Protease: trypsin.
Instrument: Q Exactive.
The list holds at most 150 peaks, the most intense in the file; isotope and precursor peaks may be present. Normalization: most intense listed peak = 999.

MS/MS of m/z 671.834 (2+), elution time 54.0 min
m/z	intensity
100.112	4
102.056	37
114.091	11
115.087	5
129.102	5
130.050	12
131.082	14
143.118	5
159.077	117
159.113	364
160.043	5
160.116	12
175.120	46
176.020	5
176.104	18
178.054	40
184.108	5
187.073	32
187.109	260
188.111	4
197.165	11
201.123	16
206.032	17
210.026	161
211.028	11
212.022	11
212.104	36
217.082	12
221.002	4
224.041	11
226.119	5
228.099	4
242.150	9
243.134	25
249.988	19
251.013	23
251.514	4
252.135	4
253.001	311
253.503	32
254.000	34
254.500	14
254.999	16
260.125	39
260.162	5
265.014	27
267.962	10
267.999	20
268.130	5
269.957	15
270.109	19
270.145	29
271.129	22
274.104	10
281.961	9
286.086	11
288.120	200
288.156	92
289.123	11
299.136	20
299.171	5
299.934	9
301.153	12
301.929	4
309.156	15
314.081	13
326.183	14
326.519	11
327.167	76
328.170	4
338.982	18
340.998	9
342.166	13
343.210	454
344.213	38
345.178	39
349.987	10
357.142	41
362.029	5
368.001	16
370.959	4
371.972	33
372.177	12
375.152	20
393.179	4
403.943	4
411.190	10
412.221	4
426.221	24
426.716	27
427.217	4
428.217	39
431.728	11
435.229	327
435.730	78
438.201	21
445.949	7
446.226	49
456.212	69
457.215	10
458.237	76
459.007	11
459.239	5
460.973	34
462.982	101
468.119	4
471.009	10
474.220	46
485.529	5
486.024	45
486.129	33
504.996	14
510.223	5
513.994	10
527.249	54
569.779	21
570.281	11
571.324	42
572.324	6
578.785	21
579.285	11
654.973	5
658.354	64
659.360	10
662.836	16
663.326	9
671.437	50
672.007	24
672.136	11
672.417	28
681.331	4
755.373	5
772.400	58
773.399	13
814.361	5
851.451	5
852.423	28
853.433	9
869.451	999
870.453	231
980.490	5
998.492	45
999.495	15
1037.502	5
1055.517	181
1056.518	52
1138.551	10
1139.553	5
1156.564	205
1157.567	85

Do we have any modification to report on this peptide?
Negative.

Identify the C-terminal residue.
R, arginine.

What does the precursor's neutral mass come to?
From (m/z − 1.00728) × 2 we get 1341.653 Da.

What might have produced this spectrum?
SVTGEPNSLDPAR
P(correct): 99%

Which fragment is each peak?
102.056 -> Imm-E, 131.082 -> TG-CO internal, 159.077 -> TG internal, 159.113 -> a2+, 160.116 -> a2+ M+1, 175.120 -> y1+, 184.108 -> PN-CO internal, 187.073 -> GE internal, 187.109 -> b2+, 188.111 -> b2+ M+1, 201.123 -> VT internal, 212.104 -> PN internal, 260.162 -> a3+, 270.109 -> TGE-H2O internal, 270.145 -> b3-H2O+, 288.120 -> TGE internal, 288.156 -> b3+, 289.123 -> TGE internal M+1, 299.136 -> PNS internal, 326.183 -> y3-NH3+, 327.167 -> b4-H2O+, 328.170 -> b4-H2O+ M+1, 343.210 -> y3+, 344.213 -> y3+ M+1, 345.178 -> b4+, 412.221 -> PNSL internal, 426.221 -> y8-H2O++, 426.716 -> y8-NH3++, 427.217 -> y8-NH3++ M+1, 435.229 -> y8++, 435.730 -> y8++ M+1, 446.226 -> a5+, 456.212 -> b5-H2O+, 457.215 -> b5-H2O+ M+1, 458.237 -> y4+, 459.239 -> y4+ M+1, 474.220 -> b5+, 527.249 -> PNSLD internal, 569.779 -> y11-H2O++, 570.281 -> y11-H2O++ M+1, 571.324 -> y5+, 572.324 -> y5+ M+1, 578.785 -> y11++, 579.285 -> y11++ M+1, 658.354 -> y6+, 659.360 -> y6+ M+1, 662.836 -> precursor-H2O++, 663.326 -> precursor-NH3++, 755.373 -> y7-NH3+, 772.400 -> y7+, 773.399 -> y7+ M+1, 852.423 -> y8-NH3+, 853.433 -> y8-NH3+ M+1, 869.451 -> y8+, 870.453 -> y8+ M+1, 980.490 -> y9-H2O+, 998.492 -> y9+, 999.495 -> y9+ M+1, 1037.502 -> y10-H2O+, 1055.517 -> y10+, 1056.518 -> y10+ M+1, 1138.551 -> y11-H2O+, 1139.553 -> y11-H2O+ M+1, 1156.564 -> y11+, 1157.567 -> y11+ M+1

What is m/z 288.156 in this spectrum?
For m/z 288.156, the assignment is b3+: the first 3 residues (SVT), charge 1+.

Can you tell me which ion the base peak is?
Peak at m/z 869.451, assigned y8+: the last 8 residues (PNSLDPAR), charge 1+.

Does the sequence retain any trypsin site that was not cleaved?
No, none.